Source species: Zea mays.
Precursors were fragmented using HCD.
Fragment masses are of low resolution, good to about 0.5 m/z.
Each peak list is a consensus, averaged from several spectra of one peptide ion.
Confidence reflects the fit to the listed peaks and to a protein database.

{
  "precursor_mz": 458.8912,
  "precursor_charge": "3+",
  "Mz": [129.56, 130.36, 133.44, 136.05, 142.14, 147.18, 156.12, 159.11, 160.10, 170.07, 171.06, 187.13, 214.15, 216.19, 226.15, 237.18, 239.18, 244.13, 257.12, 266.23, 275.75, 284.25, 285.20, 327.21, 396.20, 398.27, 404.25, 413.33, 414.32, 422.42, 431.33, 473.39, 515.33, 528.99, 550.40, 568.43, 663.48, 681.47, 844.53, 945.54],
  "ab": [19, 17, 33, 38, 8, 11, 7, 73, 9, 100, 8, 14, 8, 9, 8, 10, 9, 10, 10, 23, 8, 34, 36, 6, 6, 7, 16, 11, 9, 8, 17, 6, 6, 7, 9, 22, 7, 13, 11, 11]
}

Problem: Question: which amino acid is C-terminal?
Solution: Lysine, i.e. K.

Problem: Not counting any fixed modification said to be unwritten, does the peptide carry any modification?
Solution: None to report.

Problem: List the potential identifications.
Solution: WNETYLHFHK 99%

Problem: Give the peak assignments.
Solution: imm(Y) (136.05), y1 (147.18), imm(W) (159.11), y2-H2O or b4++ (266.23), y2 (284.25), b6++ (404.25), y3-H2O (413.33), y3 (431.33), y8-H2O++ (528.99), y4-H2O (550.40), y4 (568.43), y5 (681.47), y6 (844.53), y7 (945.54)

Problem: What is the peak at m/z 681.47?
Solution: Assignment for m/z 681.47: y5, i.e. the last 5 residues (LHFHK), charge 1+.

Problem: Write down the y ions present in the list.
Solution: y1, y2, y3, y4, y5, y6 and y7.

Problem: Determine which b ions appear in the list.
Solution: b6.